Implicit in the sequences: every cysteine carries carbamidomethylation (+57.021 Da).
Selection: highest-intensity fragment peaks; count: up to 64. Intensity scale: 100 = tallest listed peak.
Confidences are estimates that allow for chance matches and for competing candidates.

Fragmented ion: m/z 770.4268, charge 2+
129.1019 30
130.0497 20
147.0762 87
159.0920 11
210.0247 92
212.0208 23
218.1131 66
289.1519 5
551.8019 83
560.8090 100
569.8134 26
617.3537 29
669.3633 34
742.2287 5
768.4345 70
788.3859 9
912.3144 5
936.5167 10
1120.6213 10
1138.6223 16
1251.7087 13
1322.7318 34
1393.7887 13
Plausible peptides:
1. VGQRLDVPATTLAAQ | 99%
Mods: none | Molecular formula: C66H114N20O22 | Calculated mass: 1538.8417 Da | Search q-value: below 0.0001 | Source protein: N-acetylmuramoyl-L-alanine amidase AmiC (amiC, Q88DD0) | Location: 462-476 | Residues the ladder does not order: V1-D6, P8-A9
Annotation: [(147.0762, "y1 +Q"), (218.1131, "y2 +A"), (289.1519, "y3 +A"), (669.3633, "b6"), (768.4345, "b7 +V"), (936.5167, "b9 +PA"), (1138.6223, "b11 +TT"), (569.8134, "b11++"), (1251.7087, "b12 +L"), (1322.7318, "b13 +A"), (1393.7887, "b14 +A"), (130.0497, "y1-NH3"), (1120.6213, "b11-H2O"), (560.8090, "b11-H2O++"), (617.3537, "b12-H2O++"), (129.1019, "a2")]

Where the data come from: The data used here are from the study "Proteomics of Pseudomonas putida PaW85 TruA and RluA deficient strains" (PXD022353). The sample analysed here came from Pseudomonas putida KT2440. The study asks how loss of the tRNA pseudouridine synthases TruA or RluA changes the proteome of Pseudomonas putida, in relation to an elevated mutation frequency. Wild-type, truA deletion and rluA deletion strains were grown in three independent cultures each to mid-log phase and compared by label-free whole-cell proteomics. Conditions of this sample: strain: PaW85 (KT2440 isogenic); material: whole cells; genotype: rluA deletion; medium: M9 glucose + casamino acids; time: mid-log phase. Digested with trypsin. For these measurements the instrument was LTQ Orbitrap XL.